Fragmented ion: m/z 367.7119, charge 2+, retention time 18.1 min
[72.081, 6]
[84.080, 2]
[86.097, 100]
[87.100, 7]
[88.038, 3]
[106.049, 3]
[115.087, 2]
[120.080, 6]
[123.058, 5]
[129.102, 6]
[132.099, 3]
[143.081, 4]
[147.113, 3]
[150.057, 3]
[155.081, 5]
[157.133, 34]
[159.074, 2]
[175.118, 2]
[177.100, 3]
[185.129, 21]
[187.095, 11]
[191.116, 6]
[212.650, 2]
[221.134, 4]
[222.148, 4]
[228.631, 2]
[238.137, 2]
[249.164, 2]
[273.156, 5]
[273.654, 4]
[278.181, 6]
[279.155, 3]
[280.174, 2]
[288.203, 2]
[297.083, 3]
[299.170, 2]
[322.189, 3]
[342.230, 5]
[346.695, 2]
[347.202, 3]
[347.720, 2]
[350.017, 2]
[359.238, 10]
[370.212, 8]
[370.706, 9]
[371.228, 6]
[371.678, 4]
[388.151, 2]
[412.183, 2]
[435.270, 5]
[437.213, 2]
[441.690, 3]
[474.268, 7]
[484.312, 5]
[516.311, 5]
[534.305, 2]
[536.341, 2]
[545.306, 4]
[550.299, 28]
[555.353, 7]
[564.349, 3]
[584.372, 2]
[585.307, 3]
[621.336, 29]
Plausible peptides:
- LANFAAK | 0.75
- none of these | 0.25
Neutral mass: 733.409 Da
What each peak is: 147.113 is y1, 550.299 is y5, 621.336 is y6, 185.129 is b2, 299.170 is b3, 129.102 is y1-H2O, 157.133 is a2, 115.087 is internal AA-CO, 143.081 is internal AA, 84.080 is imm K-NH3, 86.097 is imm L/I, 120.080 is imm F, 87.100 is imm L/I isotope

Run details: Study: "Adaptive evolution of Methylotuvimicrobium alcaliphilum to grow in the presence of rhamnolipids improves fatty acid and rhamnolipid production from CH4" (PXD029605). Biological source: Methylotuvimicrobium alcaliphilum 20Z. Experimental condition: material: cells; medium: Pi medium with methane. Digested with trypsin. The data come from 6550 iFunnel Q-TOF LC/MS.